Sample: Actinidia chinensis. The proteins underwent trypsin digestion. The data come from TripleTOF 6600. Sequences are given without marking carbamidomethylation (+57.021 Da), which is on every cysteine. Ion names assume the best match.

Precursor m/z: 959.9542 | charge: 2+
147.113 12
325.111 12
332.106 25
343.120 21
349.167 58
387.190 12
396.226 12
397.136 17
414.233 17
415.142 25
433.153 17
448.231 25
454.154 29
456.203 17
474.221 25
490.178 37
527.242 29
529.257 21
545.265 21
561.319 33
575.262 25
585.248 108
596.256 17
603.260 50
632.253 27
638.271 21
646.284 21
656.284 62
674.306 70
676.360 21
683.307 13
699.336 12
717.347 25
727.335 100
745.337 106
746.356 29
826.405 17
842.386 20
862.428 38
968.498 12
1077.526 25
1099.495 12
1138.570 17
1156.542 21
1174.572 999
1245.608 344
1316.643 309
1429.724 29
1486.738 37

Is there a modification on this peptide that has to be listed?
No reportable modification.

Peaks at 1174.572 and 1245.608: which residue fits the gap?
Here the gap is 71.036, a match for alanine (A) with its residue mass of 71.037.

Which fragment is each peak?
147.113	y1+
332.106	b3+
349.167	y3+
415.142	b4-H2O+
433.153	b4+
490.178	b5+
561.319	y5+
575.262	a6+
585.248	b6-H2O+
603.260	b6+
656.284	b7-H2O+
674.306	b7+
676.360	y6+
727.335	b8-H2O+
745.337	b8+
842.386	b9+
862.428	y7+
1077.526	y9+
1156.542	y10-H2O+
1174.572	y10+
1245.608	y11+
1316.643	y12+
1429.724	y13+
1486.738	y14+

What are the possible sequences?
ESDTGLAAPSQWDLVSDK
Posterior probability: 99%

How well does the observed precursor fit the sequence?
Taking 959.9551 as the calculated m/z, the error equals -0.9 ppm.

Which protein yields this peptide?
26S protease regulatory subunit 7 (CEY00_Acc17611, A0A2R6QF75), residues 60 to 77 (shared; other genes: 2).

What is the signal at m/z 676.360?
m/z: 676.360 | Ion: y6+ | Description: the last 6 residues (DLVSDK), charge 1+